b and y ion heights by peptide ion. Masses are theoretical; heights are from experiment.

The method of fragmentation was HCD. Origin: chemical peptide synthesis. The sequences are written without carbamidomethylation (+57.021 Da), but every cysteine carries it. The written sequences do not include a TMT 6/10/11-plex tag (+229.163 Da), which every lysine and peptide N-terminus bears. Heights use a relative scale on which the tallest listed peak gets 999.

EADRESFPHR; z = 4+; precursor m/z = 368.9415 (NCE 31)
156.59 / 30 = y2²⁺
175.12 / 450 = y1
205.12 / 270 = y3²⁺
310.16 / 10 = y7³⁺
312.18 / 599 = y2
322.17 / 40 = y5²⁺
351.19 / 180 = b4²⁺
359.21 / 120 = b1
409.23 / 779 = y3
415.71 / 330 = b5²⁺
430.25 / 40 = b2
459.23 / 999 = b6²⁺
464.74 / 10 = y7²⁺
532.76 / 260 = b7²⁺
545.28 / 140 = b3
556.30 / 10 = y4
557.77 / 60 = y9²⁺
581.29 / 10 = b8²⁺
917.45 / 20 = b6

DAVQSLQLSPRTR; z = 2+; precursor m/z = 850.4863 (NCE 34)
175.12 / 150 = y1
276.17 / 60 = y2
345.20 / 320 = b1
416.23 / 240 = b2
515.30 / 250 = b3
593.34 / 60 = y10²⁺
616.35 / 60 = y5
643.36 / 150 = b4
678.39 / 999 = y12²⁺
712.91 / 40 = b11²⁺
730.39 / 90 = b5
763.43 / 150 = b12²⁺
843.48 / 130 = b6
857.50 / 60 = y7
971.54 / 90 = b7
1057.61 / 60 = y9
1084.62 / 40 = b8
1171.65 / 60 = b9
1185.67 / 50 = y10
1355.78 / 40 = y12

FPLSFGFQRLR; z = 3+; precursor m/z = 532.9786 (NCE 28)
175.12 / 899 = y1
288.20 / 200 = y2
360.22 / 90 = y5²⁺
377.24 / 639 = b1
388.73 / 210 = y6²⁺
462.26 / 160 = y7²⁺
505.78 / 130 = y8²⁺
572.36 / 120 = y4
587.38 / 460 = b3
610.85 / 999 = y10²⁺
655.37 / 480 = b9²⁺
674.41 / 579 = b4
711.91 / 959 = b10²⁺
878.50 / 270 = b6

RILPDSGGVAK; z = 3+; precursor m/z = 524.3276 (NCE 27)
193.64 / 10 = b1²⁺
250.18 / 10 = b2²⁺
273.69 / 20 = y3²⁺
306.72 / 60 = b3²⁺
355.25 / 20 = b4²⁺
376.28 / 150 = y1
386.27 / 10 = b1
412.76 / 999 = b5²⁺
447.31 / 490 = y2
456.28 / 80 = b6²⁺
480.27 / 40 = y8²⁺
484.79 / 70 = b7²⁺
513.30 / 130 = b8²⁺
536.81 / 10 = y9²⁺
546.38 / 50 = y3
562.83 / 220 = b9²⁺
598.35 / 50 = b10²⁺
603.40 / 50 = y4
612.44 / 20 = b3
660.42 / 40 = y5
747.46 / 230 = y6
824.52 / 20 = b5
959.54 / 10 = y8
968.57 / 10 = b7
1025.59 / 20 = b8

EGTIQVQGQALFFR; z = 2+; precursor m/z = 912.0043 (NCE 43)
175.12 / 729 = y1
322.19 / 190 = y2
359.21 / 569 = b1
416.23 / 430 = b2
469.26 / 140 = y3
517.28 / 999 = b3
582.34 / 90 = y4
630.37 / 579 = b4
653.38 / 130 = y5
758.42 / 989 = b5
781.44 / 40 = y6
838.46 / 150 = y7
857.49 / 340 = b6
966.52 / 90 = y8
985.55 / 100 = b7
1042.57 / 70 = b8
1065.58 / 100 = y9
1170.63 / 60 = b9
1193.64 / 80 = y10
1241.67 / 30 = b10
1306.73 / 30 = y11
1464.80 / 80 = y13
1648.89 / 20 = b13

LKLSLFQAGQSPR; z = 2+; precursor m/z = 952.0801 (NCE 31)
175.12 / 450 = y1
272.17 / 709 = y2
343.25 / 779 = b1
359.20 / 260 = y3
544.28 / 220 = y5
615.32 / 250 = y6
644.92 / 210 = b7²⁺
680.44 / 320 = b8²⁺
700.51 / 999 = b2
743.38 / 350 = y7
772.98 / 669 = b10²⁺
780.96 / 689 = y12²⁺
813.60 / 829 = b3
816.50 / 849 = b11²⁺
890.45 / 609 = y8
900.63 / 380 = b4
1003.53 / 230 = y9
1013.71 / 440 = b5
1090.56 / 899 = y10
1160.78 / 230 = b6
1203.65 / 959 = y11
1288.84 / 360 = b7
1416.90 / 180 = b9
1544.96 / 360 = b10
1560.91 / 380 = y12
1631.99 / 200 = b11
1729.04 / 210 = b12

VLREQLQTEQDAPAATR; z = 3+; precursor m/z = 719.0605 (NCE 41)
175.12 / 460 = y1
258.15 / 50 = y5²⁺
276.17 / 60 = y2
299.72 / 70 = b3²⁺
329.24 / 180 = b1
347.20 / 60 = y3
364.24 / 50 = b4²⁺
418.24 / 80 = y4
428.27 / 100 = b5²⁺
442.32 / 150 = b2
484.81 / 70 = b6²⁺
515.29 / 360 = y5
548.84 / 210 = b7²⁺
586.33 / 999 = y6
598.42 / 20 = b3
599.36 / 110 = b8²⁺
663.88 / 210 = b9²⁺
701.36 / 130 = y7
727.47 / 130 = b4
727.91 / 90 = b10²⁺
785.43 / 619 = b11²⁺
820.94 / 110 = b12²⁺
829.42 / 120 = y8
855.52 / 50 = b5
869.47 / 10 = b13²⁺
904.99 / 10 = b14²⁺
913.97 / 10 = y16²⁺
958.46 / 90 = y9
968.61 / 40 = b6
1059.51 / 130 = y10
1096.67 / 30 = b7
1187.57 / 40 = y11
1300.65 / 30 = y12
1326.76 / 30 = b9
1569.84 / 30 = b11